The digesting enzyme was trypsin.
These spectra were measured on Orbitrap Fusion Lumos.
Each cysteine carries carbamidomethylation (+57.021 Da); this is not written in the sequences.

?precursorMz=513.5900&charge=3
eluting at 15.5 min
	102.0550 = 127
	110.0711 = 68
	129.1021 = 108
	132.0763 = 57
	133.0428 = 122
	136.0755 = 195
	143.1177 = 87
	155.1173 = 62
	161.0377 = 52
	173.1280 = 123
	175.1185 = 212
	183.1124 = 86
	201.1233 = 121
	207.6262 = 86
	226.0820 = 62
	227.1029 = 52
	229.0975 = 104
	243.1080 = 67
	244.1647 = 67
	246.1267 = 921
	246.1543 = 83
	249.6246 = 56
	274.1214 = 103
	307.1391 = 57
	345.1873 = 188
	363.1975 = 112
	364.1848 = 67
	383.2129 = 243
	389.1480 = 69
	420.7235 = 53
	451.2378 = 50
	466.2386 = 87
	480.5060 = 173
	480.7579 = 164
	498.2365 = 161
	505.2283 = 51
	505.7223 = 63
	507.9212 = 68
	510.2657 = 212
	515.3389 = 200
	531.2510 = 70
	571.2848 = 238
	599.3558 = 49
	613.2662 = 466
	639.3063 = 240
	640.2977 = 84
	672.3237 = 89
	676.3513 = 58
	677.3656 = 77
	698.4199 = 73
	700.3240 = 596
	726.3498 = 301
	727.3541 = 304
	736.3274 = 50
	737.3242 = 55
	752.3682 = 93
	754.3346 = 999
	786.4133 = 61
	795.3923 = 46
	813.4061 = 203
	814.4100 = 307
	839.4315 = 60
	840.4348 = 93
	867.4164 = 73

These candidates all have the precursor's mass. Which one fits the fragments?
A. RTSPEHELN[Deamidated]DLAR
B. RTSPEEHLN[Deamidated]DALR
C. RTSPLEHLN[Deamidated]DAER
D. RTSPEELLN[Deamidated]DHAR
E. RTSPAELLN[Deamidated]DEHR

Answer D: RTSPEELLN[Deamidated]DHAR. Ion types: b and y; matched: 4 for A, 5 for B, 2 for C, 13 for D and 2 for E.

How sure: 0.99
Fragment assignments: 102.0550 imm E, 110.0711 imm H, 175.1185 y1+, 246.1543 y2+, 249.6246 y4++, 307.1391 y5++, 345.1873 b3+, 383.2129 y3+, 498.2365 y4+, 571.2848 b5+, 613.2662 y5+, 672.3237 a6+, 700.3240 b6+, 726.3498 y6+, 795.3923 b7-H2O+, 813.4061 b7+, 839.4315 y7+